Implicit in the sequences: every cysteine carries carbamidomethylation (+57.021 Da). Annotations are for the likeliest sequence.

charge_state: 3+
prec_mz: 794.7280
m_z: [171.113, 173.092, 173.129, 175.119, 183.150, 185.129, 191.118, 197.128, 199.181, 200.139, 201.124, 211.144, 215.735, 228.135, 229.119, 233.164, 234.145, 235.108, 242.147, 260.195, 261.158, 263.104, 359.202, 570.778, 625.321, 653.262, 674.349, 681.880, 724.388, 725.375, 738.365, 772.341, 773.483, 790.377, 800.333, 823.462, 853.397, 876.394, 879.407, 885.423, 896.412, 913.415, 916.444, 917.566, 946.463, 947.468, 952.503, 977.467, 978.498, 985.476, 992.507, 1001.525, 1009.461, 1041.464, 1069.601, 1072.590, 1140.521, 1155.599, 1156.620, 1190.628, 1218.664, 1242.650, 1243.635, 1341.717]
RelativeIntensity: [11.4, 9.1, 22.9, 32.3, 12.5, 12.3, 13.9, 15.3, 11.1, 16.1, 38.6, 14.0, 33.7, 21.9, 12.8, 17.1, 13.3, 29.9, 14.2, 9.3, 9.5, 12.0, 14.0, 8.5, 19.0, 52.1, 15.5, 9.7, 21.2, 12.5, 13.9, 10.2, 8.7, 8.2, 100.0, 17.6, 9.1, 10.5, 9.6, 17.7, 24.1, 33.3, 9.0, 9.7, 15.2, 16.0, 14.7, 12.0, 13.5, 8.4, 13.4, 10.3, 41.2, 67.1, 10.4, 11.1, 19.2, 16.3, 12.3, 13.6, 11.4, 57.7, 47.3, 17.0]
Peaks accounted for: {"234.145": "y_2", "570.778": "b_11++", "625.321": "y_5", "653.262": "b_7", "724.388": "y_6", "772.341": "a_8", "800.333": "b_8", "823.462": "y_7", "885.423": "a_9", "913.415": "b_9", "1009.461": "b_19-H2O++", "1041.464": "b_10", "1140.521": "b_11", "1155.599": "y_10", "1242.650": "y_11", "1341.717": "y_12"}
Likeliest peptide: HGGNTGEFLQVSGFQVVYDLSK - 90%
Formula: C107H160N28O34
Calculated monoisotopic mass: 2381.1652 Da
Mass error: -1.3 ppm
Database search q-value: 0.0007
Organism: Danio rerio

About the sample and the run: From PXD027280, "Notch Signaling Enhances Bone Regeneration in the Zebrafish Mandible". Species sampled: Danio rerio. The sample: material: regenerating mandible tissue. Digestion of the proteins employed trypsin. Spectra were acquired on Q Exactive HF. Fragment peaks have been charge-reduced to 1+ wherever their charge could be determined.